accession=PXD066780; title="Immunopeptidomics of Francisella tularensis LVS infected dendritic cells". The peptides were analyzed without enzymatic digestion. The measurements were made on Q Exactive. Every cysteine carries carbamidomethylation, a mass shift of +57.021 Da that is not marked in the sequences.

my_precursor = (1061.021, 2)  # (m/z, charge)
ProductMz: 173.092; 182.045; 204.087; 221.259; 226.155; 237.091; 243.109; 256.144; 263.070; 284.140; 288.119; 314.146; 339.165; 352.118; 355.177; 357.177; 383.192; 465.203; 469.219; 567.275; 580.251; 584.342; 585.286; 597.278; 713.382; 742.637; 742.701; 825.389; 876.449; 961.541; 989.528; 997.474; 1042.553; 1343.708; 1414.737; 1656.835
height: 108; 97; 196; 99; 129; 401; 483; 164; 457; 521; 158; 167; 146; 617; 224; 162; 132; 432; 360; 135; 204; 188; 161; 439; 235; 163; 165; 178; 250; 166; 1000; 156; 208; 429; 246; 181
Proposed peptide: KPGTTVEYLAPWANQIDM[+15.9949]A (prob. 0.99)
Modifications: oxidation on M18; Monoisotopic mass: 2120.0248 Da; Matched intensity: 84%; Bonds covered: 10 of 18; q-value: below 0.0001; Observed mass: 2120.027 Da
Ion assignments: {"y2-CH4SO": 173.092, "b2": 226.155, "y2": 237.091, "internal NQ": 243.109, "internal PW-CO": 256.144, "internal DM[+15.9949]": 263.070, "internal PW": 284.140, "y3-CH4SO": 288.119, "internal ANQ": 314.146, "y3": 352.118, "internal APW": 355.177, "internal QID": 357.177, "y4": 465.203, "internal PWAN": 469.219, "b6": 584.342, "internal PGTTVE": 585.286, "internal PWANQ": 597.278, "b7": 713.382, "b8": 876.449, "a9": 961.541, "b9": 989.528, "y9-CH4SO": 997.474, "b10-H2O": 1042.553, "b12": 1343.708, "b13": 1414.737, "b15": 1656.835}